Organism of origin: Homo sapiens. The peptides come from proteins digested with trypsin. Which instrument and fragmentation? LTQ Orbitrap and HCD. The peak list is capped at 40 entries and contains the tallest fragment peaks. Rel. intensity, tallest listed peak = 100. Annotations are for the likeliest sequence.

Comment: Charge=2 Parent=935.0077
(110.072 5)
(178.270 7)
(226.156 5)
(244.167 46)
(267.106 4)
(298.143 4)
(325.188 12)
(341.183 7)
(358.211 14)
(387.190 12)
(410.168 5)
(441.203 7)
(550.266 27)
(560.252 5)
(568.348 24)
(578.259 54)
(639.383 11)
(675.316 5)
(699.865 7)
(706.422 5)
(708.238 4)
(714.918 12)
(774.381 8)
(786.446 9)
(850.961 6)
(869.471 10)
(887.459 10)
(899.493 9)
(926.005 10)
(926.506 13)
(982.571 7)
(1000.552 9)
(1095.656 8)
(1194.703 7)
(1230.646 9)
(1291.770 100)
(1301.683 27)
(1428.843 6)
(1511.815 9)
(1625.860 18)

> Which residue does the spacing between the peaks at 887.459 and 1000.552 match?
Observed difference: 113.093. Matching residue: leucine or isoleucine (L/I). Residue mass: 113.084.

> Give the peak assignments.
y2 244.17 | y3 358.21 | y5 568.35 | y6 639.38 | y8 869.47 | y9 982.57 | y10 1095.66 | y14++ 786.45 | y15++ 850.96 | y16++ 899.49 | b3 298.14 | b7 774.38 | b8 887.46 | b9 1000.55 | b11 1230.65 | b12 1301.68 | b13++ 699.87 | b14 1511.82 | b15 1625.86 | y2-H2O 226.16 | y3-NH3 341.18 | prec-H2O++ 926.01 | prec-NH3++ 926.51 | int PLN 325.19 | H immonium 110.07

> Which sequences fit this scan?
APEEHPILLTEAPLNPK [0.99]